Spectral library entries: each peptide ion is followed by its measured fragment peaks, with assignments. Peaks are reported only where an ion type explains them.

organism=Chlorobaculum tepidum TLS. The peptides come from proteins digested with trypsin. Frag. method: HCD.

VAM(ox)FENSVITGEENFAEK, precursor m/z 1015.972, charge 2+
* 219.080: 445 int(AM(ox))
* 254.150: 148 b3-CH4SO
* 258.145: 343 y2-H2O
* 262.119: 163 int(NF)
* 267.116: 386 int(M(ox)F-CO)
* 276.156: 170 y2
* 277.118: 239 int(FE)
* 295.112: 220 int(M(ox)F)
* 318.148: 667 b3
* 347.192: 428 y3
* 391.163: 250 int(FEN)
* 424.155: 280 int(M(ox)FE)
* 494.261: 414 y4
* 495.191: 238 int(AM(ox)FE)
* 530.258: 154 b5-CH4SO
* 608.306: 519 y5
* 737.348: 330 y6
* 923.408: 680 y8
* 1006.448: 205 y9-H2O
* 1007.429: 161 y9-NH3
* 1024.459: 999 y9
* 1137.544: 819 y10
* 1236.607: 409 y11
* 1323.649: 324 y12
* 1420.660: 177 y13-NH3
* 1437.685: 326 y13
* 1438.685: 334 y13 iso1
* 1713.783: 203 y15
Probability: 0.99

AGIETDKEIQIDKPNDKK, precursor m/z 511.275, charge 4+
* 242.150: 333 b3
* 244.129: 312 y4-NH3^2
* 275.208: 601 y2
* 327.131: 221 int(PND)
* 365.217: 272 y6^2
* 371.194: 173 b4
* 455.226: 360 int(DKPN)
* 504.278: 185 y4
* 543.303: 175 y9^2
* 557.969: 348 y14^3
* 600.984: 235 y15^3
* 601.329: 999 y5
* 638.673: 206 y16^3
* 657.686: 239 y17^3
* 698.342: 216 b7-NH3
* 728.410: 223 y12^2
* 729.426: 245 y6
* 826.388: 229 b8-H2O
* 844.450: 465 y7
* 875.446: 336 b16-H2O^2
* 900.971: 371 y15^2
* 957.545: 206 y8
Probability: 0.99

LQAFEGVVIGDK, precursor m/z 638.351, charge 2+
* 200.103: 50 int(QA)
* 219.113: 53 int(AF)
* 225.123: 264 b2-NH3
* 242.150: 705 b2
* 256.166: 45 int(GVV)
* 262.140: 72 y2
* 277.119: 67 int(FE)
* 286.140: 54 int(EGV)
* 313.188: 295 b3
* 319.162: 256 y3
* 334.141: 55 int(FEG)
* 348.156: 42 int(AFE)
* 385.209: 62 int(EGVV)
* 405.177: 76 int(AFEG)
* 432.246: 373 y4
* 433.209: 56 int(FEGV)
* 460.252: 153 b4
* 531.315: 263 y5
* 572.805: 158 y11-H2O^2
* 630.384: 39 y6
* 687.404: 318 y7
* 798.442: 39 y8-H2O
* 816.447: 288 y8
* 963.515: 408 y9
* 1034.552: 999 y10
* 1145.583: 147 y11-NH3
* 1162.613: 40 y11
Probability: 0.99

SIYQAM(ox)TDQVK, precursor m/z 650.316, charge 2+
* 201.123: 364 b2
* 292.129: 431 int(YQ)
* 374.241: 139 y3
* 459.719: 152 y8-H2O^2
* 489.268: 154 y4
* 590.316: 293 y5
* 673.349: 214 y6-CH4SO
* 737.350: 304 y6
* 744.389: 631 y7-CH4SO
* 808.386: 999 y7
* 919.428: 214 y8-NH3
* 936.445: 168 y8
* 1035.508: 510 y9-CH4SO
* 1099.509: 452 y9
Probability: 0.99